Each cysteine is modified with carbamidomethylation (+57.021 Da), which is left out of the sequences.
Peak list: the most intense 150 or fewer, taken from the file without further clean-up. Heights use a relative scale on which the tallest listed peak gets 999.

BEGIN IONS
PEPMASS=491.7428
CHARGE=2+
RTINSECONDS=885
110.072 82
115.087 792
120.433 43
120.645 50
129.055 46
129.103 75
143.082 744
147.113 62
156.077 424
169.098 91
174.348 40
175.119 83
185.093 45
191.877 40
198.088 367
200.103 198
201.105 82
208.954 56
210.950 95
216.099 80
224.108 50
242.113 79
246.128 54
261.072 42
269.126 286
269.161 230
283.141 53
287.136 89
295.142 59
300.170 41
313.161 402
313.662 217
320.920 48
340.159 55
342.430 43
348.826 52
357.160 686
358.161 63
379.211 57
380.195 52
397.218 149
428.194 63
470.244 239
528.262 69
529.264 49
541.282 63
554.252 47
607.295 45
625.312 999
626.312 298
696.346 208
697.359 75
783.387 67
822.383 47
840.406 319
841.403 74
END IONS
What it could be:
  AAGSAPMQLH [near certain, 99%]
Modifications: none | Molecular formula: C41H67N13O13S | Precursor mass error: +0.9 ppm | Share of listed intensity explained: 83% | Bonds covered: 8 of 9
Fragment assignments:
110.072  H immonium
115.087  a2
143.082  b2
156.077  y1
169.098  int. AP
198.088  int. AGS-18
200.103  b3
216.099  int. AGS
269.126  b4-18
269.161  y2
287.136  b4
313.161  y5^2
313.662  y5^2 M+1
340.159  b5-18
357.160  int. PMQ
358.161  int. PMQ M+1
379.211  y3-18
380.195  y3-17
397.218  y3
428.194  int. APMQ
470.244  int. PMQL
528.262  y4
529.264  y4 M+1
625.312  y5
626.312  y5 M+1
696.346  y6
783.387  y7
840.406  y8
841.403  y8 M+1

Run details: Organism(s): Homo sapiens. Sample conditions: material: high density lipoprotein (HDL) particles; clinical group: chronic heart failure, NYHA class IIIb; fraction: SCX salt step 2 mM; method: 2D SCX/RP LC-MS/MS, Q Exactive. Fragmentation technique: HCD.